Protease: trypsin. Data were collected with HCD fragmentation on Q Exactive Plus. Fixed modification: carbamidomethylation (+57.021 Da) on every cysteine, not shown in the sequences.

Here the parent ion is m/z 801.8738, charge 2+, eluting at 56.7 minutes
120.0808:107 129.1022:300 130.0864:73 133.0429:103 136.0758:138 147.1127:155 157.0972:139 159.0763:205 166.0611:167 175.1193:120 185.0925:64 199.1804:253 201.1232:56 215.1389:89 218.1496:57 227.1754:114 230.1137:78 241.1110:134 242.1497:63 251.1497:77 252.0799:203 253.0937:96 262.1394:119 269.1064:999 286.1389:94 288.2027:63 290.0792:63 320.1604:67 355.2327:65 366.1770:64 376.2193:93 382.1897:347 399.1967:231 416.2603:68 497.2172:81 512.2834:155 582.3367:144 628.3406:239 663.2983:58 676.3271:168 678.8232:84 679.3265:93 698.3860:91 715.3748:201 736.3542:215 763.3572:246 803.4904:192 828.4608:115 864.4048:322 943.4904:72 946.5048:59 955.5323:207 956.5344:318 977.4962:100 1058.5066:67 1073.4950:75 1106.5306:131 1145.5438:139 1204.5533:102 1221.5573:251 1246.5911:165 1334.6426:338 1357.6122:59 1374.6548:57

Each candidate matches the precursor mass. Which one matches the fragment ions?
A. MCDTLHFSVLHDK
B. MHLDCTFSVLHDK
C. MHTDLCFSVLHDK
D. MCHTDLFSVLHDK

B fits best. Match counts for b and y ions: 7 for A, 14 for B, 9 for C and 7 for D.

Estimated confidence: 99%
Ion assignments:
147.1127 y1 +K
262.1394 y2 +D
399.1967 y3 +H
512.2834 y4 +L
698.3860 y6 +SV
946.5048 y8 +TF
1106.5306 y9 +C
1221.5573 y10 +D
1334.6426 y11 +L
736.3542 y12++ +H
269.1064 b2 +MH
382.1897 b3 +L
497.2172 b4 +D
1204.5533 b10
129.1022 y1-H2O
130.0864 y1-NH3
241.1110 a2
366.1770 int HLD
120.0808 imm F
133.0429 imm C(cam)